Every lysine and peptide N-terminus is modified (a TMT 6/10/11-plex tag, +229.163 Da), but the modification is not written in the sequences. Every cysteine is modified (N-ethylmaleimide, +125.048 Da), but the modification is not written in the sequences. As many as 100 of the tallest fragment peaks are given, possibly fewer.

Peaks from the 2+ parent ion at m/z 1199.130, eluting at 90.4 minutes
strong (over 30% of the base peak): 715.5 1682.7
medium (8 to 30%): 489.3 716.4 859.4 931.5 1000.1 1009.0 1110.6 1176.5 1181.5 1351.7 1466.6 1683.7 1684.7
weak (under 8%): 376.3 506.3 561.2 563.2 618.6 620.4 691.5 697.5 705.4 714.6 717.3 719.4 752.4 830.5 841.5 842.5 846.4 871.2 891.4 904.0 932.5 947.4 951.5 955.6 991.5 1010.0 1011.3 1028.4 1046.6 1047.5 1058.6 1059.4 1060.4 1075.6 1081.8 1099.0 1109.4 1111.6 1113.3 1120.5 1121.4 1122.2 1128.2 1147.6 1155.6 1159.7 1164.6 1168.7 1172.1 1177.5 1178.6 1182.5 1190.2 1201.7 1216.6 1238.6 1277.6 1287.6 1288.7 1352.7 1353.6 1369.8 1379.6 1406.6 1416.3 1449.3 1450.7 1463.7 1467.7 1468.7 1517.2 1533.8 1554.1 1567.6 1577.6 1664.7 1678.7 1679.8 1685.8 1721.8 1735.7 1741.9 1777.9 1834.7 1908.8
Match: LYGGVCYAGIDTDPELK
Confidence: 0.99
Lower-ranked matches: nothing close
Formula: C103[13C]8H171N21[15N]2O33S | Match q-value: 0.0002 | Neutral mass: 2396.245 Da | Order not shown by the fragments: L1-Y2, P14-E15
Assignments: 376.3 y1, 489.3 y2, 506.3 b2, 563.2 b3, 620.4 b4, 691.5 a5, 697.5 y4-H2O, 715.5 y4, 716.4 y4 iso1, 719.4 b5, 830.5 y5, 931.5 y6, 932.5 y6 iso1, 947.4 b6, 1046.6 y7, 1047.5 y7 iso1, 1110.6 b7, 1111.6 b7 iso1, 1159.7 y8, 1181.5 b8, 1182.5 b8 iso1, 1216.6 y9, 1238.6 b9, 1287.6 y10, 1288.7 y10 iso1, 1351.7 b10, 1352.7 b10 iso1, 1450.7 y11, 1466.6 b11, 1467.7 b11 iso1, 1664.7 b13-H2O, 1682.7 b13, 1683.7 b13 iso1, 1777.9 y13, 1908.8 b15

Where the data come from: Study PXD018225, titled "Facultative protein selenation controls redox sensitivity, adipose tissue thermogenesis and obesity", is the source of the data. The sample is from Mus musculus. The study developed a mass spectrometric method to detect selenium incorporated into proteins in place of sulfur, focusing on thermogenic adipose tissue in mice. It examined facultative selenocysteine incorporation at cysteine sites such as UCP1 C253 and the effect of dietary selenium supplementation. The peptides result from digestion with trypsin. MS/MS on LTQ Orbitrap Velos, fragmentation by CID. The fragment scans are low resolution (about ±0.5 m/z).